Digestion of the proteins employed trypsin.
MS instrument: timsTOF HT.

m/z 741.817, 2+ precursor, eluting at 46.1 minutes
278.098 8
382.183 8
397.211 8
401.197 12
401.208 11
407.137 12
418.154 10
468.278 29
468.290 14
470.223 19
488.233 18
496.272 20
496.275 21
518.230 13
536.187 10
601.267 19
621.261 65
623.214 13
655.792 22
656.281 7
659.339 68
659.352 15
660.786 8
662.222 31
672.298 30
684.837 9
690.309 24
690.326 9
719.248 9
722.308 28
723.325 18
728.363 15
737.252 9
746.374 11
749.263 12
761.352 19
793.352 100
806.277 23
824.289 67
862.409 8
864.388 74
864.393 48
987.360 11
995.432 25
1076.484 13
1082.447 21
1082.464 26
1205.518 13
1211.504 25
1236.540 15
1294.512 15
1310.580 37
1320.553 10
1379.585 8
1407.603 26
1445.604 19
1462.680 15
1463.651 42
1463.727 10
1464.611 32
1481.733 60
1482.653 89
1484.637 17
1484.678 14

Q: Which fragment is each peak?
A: 278.098 y3, 407.137 y4, 536.187 y5, 623.214 y6, 737.252 y7, 824.289 y8, 987.360 y9, 397.211 b4, 496.275 b5, 659.339 b6, 746.374 b7, 1076.484 b10, 1205.518 b11, 1320.553 b12, 1407.603 b13, 719.248 y7-H2O, 806.277 y8-H2O, 1294.512 y12-H2O, 728.363 b7-H2O, 468.278 a5, 1379.585 a13, 418.154 internal SNSE, 690.309 internal PEVYSN

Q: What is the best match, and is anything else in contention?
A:
* LGPEVYSNSEEDSG: almost certain, 99%

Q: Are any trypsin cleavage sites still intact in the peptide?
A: No, none.

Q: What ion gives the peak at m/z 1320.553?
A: That peak, m/z 1320.553, is b12: the first 12 residues (LGPEVYSNSEED), charge 1+.

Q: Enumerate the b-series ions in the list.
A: b4, b5, b6, b7, b10, b11, b12 and b13.